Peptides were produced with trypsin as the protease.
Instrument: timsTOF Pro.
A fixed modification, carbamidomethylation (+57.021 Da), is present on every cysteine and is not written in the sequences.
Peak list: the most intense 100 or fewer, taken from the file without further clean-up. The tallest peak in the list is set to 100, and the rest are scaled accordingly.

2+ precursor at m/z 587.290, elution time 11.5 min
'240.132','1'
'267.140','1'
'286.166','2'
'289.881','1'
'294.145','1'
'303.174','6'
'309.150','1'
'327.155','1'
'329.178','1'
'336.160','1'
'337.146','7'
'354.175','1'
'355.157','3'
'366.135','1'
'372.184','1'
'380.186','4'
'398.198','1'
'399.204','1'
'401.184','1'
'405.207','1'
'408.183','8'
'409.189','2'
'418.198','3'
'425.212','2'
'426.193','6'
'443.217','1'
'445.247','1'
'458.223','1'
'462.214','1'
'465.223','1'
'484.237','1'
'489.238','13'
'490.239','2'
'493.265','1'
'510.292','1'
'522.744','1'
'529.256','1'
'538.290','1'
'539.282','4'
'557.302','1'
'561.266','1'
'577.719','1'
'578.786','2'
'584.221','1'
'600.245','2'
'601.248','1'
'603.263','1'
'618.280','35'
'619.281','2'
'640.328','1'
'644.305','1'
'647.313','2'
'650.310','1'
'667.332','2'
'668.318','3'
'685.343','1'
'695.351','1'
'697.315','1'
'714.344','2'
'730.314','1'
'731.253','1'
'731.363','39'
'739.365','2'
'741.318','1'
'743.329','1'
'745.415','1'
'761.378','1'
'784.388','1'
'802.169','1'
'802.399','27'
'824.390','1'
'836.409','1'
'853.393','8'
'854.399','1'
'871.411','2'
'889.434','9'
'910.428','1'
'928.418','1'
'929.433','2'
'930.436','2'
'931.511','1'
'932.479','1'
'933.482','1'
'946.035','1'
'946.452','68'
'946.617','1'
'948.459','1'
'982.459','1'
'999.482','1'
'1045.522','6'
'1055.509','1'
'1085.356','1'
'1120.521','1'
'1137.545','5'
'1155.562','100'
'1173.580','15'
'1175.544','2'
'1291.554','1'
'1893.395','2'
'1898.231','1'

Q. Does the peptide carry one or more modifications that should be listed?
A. None.

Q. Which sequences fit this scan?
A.
1. QVGSALEADQR [very high]

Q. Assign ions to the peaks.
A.
m/z 267.140: b3-18
m/z 303.174: y2
m/z 329.178: int GSAL
m/z 354.175: b4-18
m/z 355.157: b4-17
m/z 372.184: b4
m/z 418.198: y3
m/z 425.212: b5-18
m/z 426.193: b5-17
m/z 443.217: b5
m/z 465.223: y9-17(2+)
m/z 489.238: y4
m/z 490.239: y4+i
m/z 538.290: b6-18
m/z 539.282: b6-17
m/z 578.786: parent-17(2+)
m/z 618.280: y5
m/z 619.281: y5+i
m/z 667.332: b7-18
m/z 668.318: b7-17
m/z 685.343: b7
m/z 714.344: y6-17
m/z 731.363: y6
m/z 739.365: b8-17
m/z 784.388: y7-18
m/z 802.399: y7
m/z 853.393: b9-18
m/z 854.399: b9-18+i
m/z 871.411: b9
m/z 889.434: y8
m/z 929.433: y9-17
m/z 930.436: y9-17+i
m/z 946.452: y9
m/z 1045.522: y10
m/z 1173.580: parent

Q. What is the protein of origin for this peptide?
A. Uncharacterized protein (PDIGIT_LOCUS6694, A0A9W4UCF4), residues 620 to 630.

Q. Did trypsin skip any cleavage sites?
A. None were missed.

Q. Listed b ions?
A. b4, b5, b7 and b9.